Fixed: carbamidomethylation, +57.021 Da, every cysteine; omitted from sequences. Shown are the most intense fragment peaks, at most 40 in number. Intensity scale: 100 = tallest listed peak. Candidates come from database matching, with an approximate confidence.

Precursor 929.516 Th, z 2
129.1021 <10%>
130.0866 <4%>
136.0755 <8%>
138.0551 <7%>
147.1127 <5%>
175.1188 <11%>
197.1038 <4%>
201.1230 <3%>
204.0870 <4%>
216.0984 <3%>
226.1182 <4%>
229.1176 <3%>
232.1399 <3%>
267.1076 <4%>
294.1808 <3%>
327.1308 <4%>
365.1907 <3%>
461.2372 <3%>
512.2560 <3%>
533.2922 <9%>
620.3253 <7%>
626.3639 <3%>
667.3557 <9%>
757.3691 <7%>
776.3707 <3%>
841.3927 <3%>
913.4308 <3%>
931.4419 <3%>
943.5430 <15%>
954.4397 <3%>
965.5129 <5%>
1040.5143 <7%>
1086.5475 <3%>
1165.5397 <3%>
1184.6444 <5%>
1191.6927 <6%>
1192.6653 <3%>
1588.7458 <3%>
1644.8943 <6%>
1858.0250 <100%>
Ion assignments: 175.1188 is y1, 232.1399 is y2, 965.5129 is y9, 1191.6927 is y11, 1644.8943 is y15, 667.3557 is b6, 1184.6444 is b11, 197.1038 is b2-NH3, 1858.0250 is prec
Assignment: GRPQLDIIGPHLISEGR - 90%
Mods: none; Theoretical neutral mass: 1857.0221 Da; Bond coverage: 6 of 16; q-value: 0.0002; Order not fixed by the main ion series: G1-R2, P3-D6, G9-H11, L12-E15

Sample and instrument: Organism(s): Schistosoma mansoni. Sample details: material: male posterior third (back end); time: adult, 45 days after mouse infection; sex: male. Enzyme used for proteolysis: trypsin.